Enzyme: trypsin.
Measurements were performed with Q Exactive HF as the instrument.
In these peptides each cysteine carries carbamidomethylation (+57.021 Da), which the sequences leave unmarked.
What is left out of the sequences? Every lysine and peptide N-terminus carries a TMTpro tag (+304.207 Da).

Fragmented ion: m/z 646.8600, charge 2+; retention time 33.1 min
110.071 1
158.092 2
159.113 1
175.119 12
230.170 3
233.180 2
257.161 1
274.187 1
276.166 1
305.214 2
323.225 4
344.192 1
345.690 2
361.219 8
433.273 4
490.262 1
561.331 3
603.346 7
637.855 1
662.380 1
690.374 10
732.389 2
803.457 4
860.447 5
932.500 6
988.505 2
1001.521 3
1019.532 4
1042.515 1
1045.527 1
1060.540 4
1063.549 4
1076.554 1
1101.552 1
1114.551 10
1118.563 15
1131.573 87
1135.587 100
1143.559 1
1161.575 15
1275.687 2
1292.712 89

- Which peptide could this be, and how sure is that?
  QQELESVR, almost certain

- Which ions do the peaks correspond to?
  {"158.092": "y1-NH3", "175.119": "y1", "257.161": "y2-NH3", "274.187": "y2", "305.214": "tag ion", "344.192": "y3-NH3", "361.219": "y3", "433.273": "b1", "490.262": "y4", "561.331": "b2", "603.346": "y5", "637.855": "precursor-H2O(2+)", "662.380": "a3", "690.374": "b3", "732.389": "y6", "803.457": "b4", "860.447": "y7", "932.500": "b5", "1001.521": "b6-H2O", "1019.532": "b6", "1292.712": "precursor"}